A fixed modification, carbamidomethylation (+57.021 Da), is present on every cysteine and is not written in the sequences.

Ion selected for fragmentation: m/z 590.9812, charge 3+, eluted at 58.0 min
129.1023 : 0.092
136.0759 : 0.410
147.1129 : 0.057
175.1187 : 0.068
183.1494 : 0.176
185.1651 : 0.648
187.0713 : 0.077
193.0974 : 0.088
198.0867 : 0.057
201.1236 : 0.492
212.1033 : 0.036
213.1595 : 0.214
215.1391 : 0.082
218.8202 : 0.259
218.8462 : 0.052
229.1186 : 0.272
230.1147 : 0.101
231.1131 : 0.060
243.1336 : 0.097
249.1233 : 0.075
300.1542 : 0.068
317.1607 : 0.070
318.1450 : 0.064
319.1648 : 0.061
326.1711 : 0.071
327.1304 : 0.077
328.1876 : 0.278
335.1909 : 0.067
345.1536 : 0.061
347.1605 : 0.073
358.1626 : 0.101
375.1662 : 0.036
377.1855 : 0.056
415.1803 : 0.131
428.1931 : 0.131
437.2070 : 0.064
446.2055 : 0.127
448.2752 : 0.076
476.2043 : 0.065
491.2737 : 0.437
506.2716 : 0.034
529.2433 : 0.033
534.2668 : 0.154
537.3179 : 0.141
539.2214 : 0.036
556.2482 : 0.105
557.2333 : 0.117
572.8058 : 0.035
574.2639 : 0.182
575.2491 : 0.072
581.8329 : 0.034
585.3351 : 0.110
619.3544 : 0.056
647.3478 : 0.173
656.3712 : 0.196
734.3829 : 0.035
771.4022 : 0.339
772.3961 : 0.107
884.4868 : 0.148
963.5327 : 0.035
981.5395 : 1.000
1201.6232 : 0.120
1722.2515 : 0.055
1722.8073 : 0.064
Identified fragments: [(147.1129, "y1"), (335.1909, "y3"), (448.2752, "y4"), (585.3351, "y5"), (656.3712, "y6"), (771.4022, "y7"), (884.4868, "y8"), (981.5395, "y9"), (491.2737, "y9^2"), (572.8058, "y10^2"), (1201.6232, "y11"), (213.1595, "b2"), (328.1876, "b3"), (129.1023, "y1-H2O"), (963.5327, "y9-H2O"), (772.3961, "b7-H2O"), (185.1651, "a2"), (187.0713, "EG internal"), (201.1236, "LS internal"), (215.1391, "LE-CO internal"), (229.1186, "LD internal"), (243.1336, "LE internal"), (300.1542, "LEG internal"), (318.1450, "GYP internal"), (326.1711, "PID internal"), (358.1626, "DLE internal"), (415.1803, "DLEG internal"), (534.2668, "PIDAH internal"), (647.3478, "PIDAHL internal"), (136.0759, "imm Y")]
Match: VLDLEGYPIDAHLSTK
Confidence: 0.99
Alternative assignments: none in contention
Modifications: none
Precursor error: +1.0 ppm
Share of listed intensity explained: 69%
Cleavages seen: 12 of 15
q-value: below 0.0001
Precursor neutral mass: 1769.922 Da

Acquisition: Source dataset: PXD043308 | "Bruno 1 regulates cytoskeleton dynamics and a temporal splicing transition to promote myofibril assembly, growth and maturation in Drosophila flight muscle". The sample was taken from Drosophila melanogaster. Sample details: material: flight muscle. enzyme=trypsin. Fragment spectra were generated by HCD and measured on Q Exactive HF.